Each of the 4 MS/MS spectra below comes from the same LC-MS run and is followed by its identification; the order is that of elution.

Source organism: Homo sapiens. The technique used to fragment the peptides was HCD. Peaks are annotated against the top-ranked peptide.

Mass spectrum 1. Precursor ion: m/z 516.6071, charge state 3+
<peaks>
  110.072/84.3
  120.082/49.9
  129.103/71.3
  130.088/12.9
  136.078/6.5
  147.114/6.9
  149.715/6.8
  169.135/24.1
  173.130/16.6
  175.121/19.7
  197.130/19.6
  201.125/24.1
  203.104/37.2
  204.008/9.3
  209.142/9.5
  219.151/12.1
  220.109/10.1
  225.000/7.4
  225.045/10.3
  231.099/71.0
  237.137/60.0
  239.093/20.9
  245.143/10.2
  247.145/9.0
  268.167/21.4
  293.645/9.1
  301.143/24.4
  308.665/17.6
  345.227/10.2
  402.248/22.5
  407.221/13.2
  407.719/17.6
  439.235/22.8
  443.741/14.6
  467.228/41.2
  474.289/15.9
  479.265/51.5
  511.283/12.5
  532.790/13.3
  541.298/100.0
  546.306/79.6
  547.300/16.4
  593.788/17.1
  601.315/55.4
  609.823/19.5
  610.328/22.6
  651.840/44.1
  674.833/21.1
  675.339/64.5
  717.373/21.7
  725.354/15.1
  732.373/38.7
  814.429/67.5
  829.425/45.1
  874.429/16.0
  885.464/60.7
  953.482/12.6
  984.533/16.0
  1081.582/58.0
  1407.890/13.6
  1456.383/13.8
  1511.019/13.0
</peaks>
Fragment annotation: imm. H (110.072) | imm. F (120.082) | y1-H2O (129.103) | y1-NH3 (130.088) | y1 (147.114) | int. PV-CO (169.135) | int. PV (197.130) | a2 (203.104) | int. VH-CO (209.142) | b2 (231.099) | int. VH (237.137) | int. PVA (268.167) | y5²⁺ (308.665) | b8-H2O²⁺ (407.221) | y7²⁺ (407.719) | a4 (439.235) | b4 (467.228) | y4 (479.265) | y10-NH3²⁺ (532.790) | y10²⁺ (541.298) | y11-NH3²⁺ (601.315) | y11²⁺ (609.823) | y11²⁺+i (610.328) | y6 (717.373) | y7 (814.429) | y8 (885.464) | y9 (984.533) | y10 (1081.582)
Plausible peptides:
1. TEVHPVAPTHFGQK - 99%
Chemical formula: C70H106N20O20

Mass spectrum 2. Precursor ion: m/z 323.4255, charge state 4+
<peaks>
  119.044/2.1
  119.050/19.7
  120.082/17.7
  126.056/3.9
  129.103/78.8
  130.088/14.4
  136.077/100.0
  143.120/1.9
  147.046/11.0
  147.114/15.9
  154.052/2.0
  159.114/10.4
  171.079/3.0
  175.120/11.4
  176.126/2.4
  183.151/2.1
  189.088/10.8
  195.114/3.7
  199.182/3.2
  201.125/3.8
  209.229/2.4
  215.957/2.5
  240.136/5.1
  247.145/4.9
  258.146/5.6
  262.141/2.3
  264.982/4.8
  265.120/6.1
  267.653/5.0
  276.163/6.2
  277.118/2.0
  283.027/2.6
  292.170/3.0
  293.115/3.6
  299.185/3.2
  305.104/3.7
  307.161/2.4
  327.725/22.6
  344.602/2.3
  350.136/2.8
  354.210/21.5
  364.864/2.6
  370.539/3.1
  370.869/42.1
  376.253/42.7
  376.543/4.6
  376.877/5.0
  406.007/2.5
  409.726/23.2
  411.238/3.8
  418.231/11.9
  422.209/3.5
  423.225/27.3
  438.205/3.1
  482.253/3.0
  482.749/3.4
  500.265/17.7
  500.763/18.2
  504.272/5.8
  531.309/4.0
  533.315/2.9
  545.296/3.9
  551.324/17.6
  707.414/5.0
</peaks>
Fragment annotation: imm. F (120.082) | y1-H2O (129.103) | y1-NH3 (130.088) | imm. Y (136.077) | y1 (147.114) | y2-H2O (258.146) | int. YE-CO (265.120) | y4-NH3²⁺ (267.653) | y4²⁺ (276.163) | int. FE (277.118) | b2 (292.170) | int. YE (293.115) | int. YEG (350.136) | y6²⁺ (354.210) | y9³⁺ (376.543) | y9³⁺+i (376.877) | y7-H2O²⁺ (409.726) | y3 (423.225) | b3-NH3 (438.205) | y8²⁺ (500.265) | y8²⁺+i (500.763) | y4-H2O (533.315) | y4 (551.324) | y6 (707.414)
Plausible peptides:
1. YKYEGVKFEK - 99%
Chemical formula: C62H91N13O17

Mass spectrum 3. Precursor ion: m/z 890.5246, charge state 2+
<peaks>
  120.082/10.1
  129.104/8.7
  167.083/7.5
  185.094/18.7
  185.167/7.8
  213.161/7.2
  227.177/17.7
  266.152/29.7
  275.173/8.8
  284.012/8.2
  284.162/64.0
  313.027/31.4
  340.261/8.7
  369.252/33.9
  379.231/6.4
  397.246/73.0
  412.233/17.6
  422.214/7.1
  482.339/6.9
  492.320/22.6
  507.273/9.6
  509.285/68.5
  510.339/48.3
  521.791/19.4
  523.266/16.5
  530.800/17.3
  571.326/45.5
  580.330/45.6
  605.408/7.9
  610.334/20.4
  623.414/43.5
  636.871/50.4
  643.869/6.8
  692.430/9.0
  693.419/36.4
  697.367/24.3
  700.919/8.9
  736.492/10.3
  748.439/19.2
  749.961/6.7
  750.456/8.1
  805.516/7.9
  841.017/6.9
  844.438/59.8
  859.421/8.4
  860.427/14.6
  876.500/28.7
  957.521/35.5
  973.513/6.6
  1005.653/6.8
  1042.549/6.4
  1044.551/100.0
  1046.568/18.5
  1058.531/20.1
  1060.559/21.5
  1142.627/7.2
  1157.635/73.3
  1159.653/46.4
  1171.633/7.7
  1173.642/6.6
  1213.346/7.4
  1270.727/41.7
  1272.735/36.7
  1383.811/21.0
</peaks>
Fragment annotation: imm. F (120.082) | y1-H2O (129.104) | b2-H2O (167.083) | b2 (185.094) | int. VI-CO (185.167) | int. VI (213.161) | int. II (227.177) | b3-H2O (266.152) | y3 (275.173) | b3 (284.162) | int. IIL (340.261) | a4 (369.252) | b4-H2O (379.231) | b4 (397.246) | y4 (412.233) | b5-H2O (492.320) | y5 (509.285) | b6-H2O (605.408) | y6 (610.334) | b6 (623.414) | y7 (697.367) | b7 (736.492) | b8-H2O (805.516) | y8 (844.438) | y9 (957.521) | y10 (1044.551) | y11 (1157.635) | y12 (1270.727) | y13 (1383.811)
Plausible peptides:
1. PSVIILLSLFSTPHGAK - 99%
Chemical formula: C84H138N20O22

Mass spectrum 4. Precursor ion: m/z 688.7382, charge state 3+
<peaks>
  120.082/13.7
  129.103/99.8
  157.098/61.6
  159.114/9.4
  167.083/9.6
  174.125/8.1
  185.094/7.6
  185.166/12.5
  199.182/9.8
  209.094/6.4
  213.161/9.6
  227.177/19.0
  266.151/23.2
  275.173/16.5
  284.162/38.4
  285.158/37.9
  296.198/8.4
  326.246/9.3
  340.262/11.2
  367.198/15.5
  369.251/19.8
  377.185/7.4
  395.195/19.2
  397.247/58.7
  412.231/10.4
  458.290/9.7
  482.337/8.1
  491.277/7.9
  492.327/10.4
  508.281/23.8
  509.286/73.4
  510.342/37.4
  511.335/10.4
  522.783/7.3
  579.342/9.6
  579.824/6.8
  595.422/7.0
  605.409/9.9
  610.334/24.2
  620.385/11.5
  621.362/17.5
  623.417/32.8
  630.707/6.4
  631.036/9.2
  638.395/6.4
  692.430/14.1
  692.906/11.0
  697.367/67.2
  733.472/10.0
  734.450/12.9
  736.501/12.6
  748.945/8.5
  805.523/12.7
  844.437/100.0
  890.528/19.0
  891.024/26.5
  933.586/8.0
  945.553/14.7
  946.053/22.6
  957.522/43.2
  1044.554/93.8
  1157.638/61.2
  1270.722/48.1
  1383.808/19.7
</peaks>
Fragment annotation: imm. F (120.082) | a2 (129.103) | b2 (157.098) | int. PS-H2O (167.083) | int. PS (185.094) | int. VI-CO (185.166) | int. II-CO (199.182) | int. VI (213.161) | int. II (227.177) | int. PSV-H2O (266.151) | y3 (275.173) | int. PSV (284.162) | b3 (285.158) | int. VII (326.246) | int. IIL (340.262) | int. PSVI (397.247) | y4 (412.231) | y5 (509.286) | y10²⁺ (522.783) | y6 (610.334) | int. PSVIIL (623.417) | y7 (697.367) | y14²⁺ (748.945) | y8 (844.437) | y17²⁺ (890.528) | y17²⁺+i (891.024) | y18-H2O²⁺ (945.553) | y18-H2O²⁺+i (946.053) | y9 (957.522) | y10 (1044.554) | y11 (1157.638) | y12 (1270.722) | y13 (1383.808)
Plausible peptides:
1. GVQPSVIILLSLFSTPHGAK - 99%
Chemical formula: C96H158N24O26